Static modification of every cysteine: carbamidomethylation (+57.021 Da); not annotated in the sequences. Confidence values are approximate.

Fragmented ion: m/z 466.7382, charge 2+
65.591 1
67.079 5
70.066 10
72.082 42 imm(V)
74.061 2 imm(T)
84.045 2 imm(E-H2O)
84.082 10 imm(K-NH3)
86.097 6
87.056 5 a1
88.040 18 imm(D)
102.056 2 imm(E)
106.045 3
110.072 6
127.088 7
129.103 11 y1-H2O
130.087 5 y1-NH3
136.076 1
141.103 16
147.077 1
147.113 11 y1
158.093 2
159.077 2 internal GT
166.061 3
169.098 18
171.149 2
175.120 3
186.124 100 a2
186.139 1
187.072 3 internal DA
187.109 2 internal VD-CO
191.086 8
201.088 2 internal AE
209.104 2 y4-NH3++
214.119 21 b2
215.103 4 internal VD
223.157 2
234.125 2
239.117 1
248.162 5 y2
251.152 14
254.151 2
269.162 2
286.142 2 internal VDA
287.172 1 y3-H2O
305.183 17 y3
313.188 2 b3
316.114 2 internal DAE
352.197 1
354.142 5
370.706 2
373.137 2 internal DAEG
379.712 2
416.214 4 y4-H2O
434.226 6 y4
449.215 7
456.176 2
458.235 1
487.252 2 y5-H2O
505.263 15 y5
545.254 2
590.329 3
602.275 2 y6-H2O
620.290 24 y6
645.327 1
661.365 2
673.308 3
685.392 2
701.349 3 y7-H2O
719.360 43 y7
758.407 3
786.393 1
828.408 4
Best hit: NVVDAEGTK, 0.99
Calculated monoisotopic mass: 931.4611 Da
Error: +0.8 ppm
Explained intensity: 70%
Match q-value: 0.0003
Measured neutral mass: 931.462 Da
Order taken from the database: N1-V2

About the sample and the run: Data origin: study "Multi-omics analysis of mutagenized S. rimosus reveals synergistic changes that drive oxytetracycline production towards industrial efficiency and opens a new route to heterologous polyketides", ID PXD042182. Organism of origin: Streptomyces rimosus subsp. rimosus. Recorded for this sample: material: cells. Enzymatic digestion was performed using trypsin. Spectra from Q Exactive HF. Fragment peaks have been charge-reduced to 1+ wherever their charge could be determined.